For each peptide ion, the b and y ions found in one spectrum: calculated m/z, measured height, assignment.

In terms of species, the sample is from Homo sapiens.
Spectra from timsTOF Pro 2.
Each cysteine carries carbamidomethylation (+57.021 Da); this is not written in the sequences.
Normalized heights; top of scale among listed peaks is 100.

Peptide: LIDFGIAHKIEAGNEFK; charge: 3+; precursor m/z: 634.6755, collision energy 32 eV
294.181 32 y2
342.202 44 b3
423.224 50 y3
498.287 36 b9 2+
518.277 56 y9 2+
586.807 45 y10 2+
594.288 55 y5
622.325 29 y11 2+
665.325 42 y6
678.867 18 y12 2+
707.378 59 y13 2+
780.912 100 y14 2+
794.368 13 y7
838.426 59 y15 2+
894.968 54 y16 2+
907.452 29 y8
1035.547 33 y9
1172.606 59 y10
1243.643 17 y11
1356.727 15 y12

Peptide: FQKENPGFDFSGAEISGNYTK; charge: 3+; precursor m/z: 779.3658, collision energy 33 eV
276.134 51 b2
401.198 85 b7 2+
404.229 47 b3
411.224 58 y3
456.227 25 y8 2+
474.732 44 b8 2+
532.246 63 b9 2+
533.272 24 b4
563.772 69 y11 2+
582.288 38 y5
605.780 61 b10 2+
637.307 26 y12 2+
647.315 91 b5
649.296 74 b11 2+
669.320 66 y6
777.847 93 b14 2+
782.404 54 y7
801.389 11 b7
834.389 27 b15 2+
845.391 12 y16 2+
877.905 12 b16 2+
911.447 12 y8
948.457 26 b8
982.484 100 y9
1030.982 46 y19 2+
1039.505 56 y10
1063.484 12 b9
1126.537 13 y11
1273.606 35 y12
1354.606 11 b12
1388.633 11 y13

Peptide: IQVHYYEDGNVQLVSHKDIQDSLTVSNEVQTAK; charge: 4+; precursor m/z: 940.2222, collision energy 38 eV
319.198 8 y3
447.256 38 y4
478.277 22 b4
488.259 9 y9 2+
538.783 35 y10 2+
546.325 100 y5
595.325 40 y11 2+
610.273 46 b10 2+
641.341 21 b5
659.807 46 b11 2+
675.367 44 y6
723.836 43 b12 2+
780.378 39 b13 2+
789.410 27 y7
804.404 8 b6
829.912 24 b14 2+
876.442 38 y8
941.958 37 b16 2+
975.511 21 y9
1007.016 12 y18 2+
1048.473 56 b8
1050.532 43 y19 2+
1076.558 39 y10
1100.066 21 y20 2+
1105.495 18 b9
1156.608 41 y21 2+
1184.090 33 b20 2+
1219.538 10 b10
1220.638 18 y22 2+
1276.674 9 y12
1285.120 32 b22 2+
1318.606 33 b11
1341.661 18 b23 2+
1391.701 38 y13
1446.665 39 b12

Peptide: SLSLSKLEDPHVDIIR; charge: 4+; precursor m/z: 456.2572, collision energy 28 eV
376.724 42 y6 2+
401.287 37 y3
425.251 61 y7 2+
516.314 10 y4
615.382 100 y5
752.441 37 y6
849.494 53 y7
964.521 28 y8

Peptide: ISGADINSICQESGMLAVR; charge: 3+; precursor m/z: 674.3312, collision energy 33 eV
345.224 92 y3
444.209 42 b5
458.309 68 y4
495.755 32 y9 2+
557.293 45 b6
575.771 32 y10 2+
589.349 32 y5
632.313 35 y11 2+
646.370 17 y6
671.336 74 b7
733.403 100 y7
758.368 32 b8
862.445 98 y8
871.452 62 b9
990.504 95 y9
1031.483 18 b10
1150.534 37 y10

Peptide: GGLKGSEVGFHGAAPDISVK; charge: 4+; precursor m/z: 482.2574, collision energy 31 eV
333.213 75 y3
446.297 49 y4
497.769 78 y10 2+
561.324 11 y5
563.786 47 b12 2+
599.814 59 y12 2+
629.325 100 b7
658.377 75 y6
932.484 12 b10

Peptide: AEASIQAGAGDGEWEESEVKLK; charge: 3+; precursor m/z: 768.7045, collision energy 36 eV
260.197 12 y2
272.124 24 b3
359.156 42 b4
472.240 36 b5
574.303 64 y9 2+
600.299 61 b6
671.336 100 b7
817.389 28 y15 2+
832.477 34 y7
852.907 30 y16 2+
961.520 13 y8
1052.513 23 y20 2+
1276.642 26 y10
1633.770 14 y15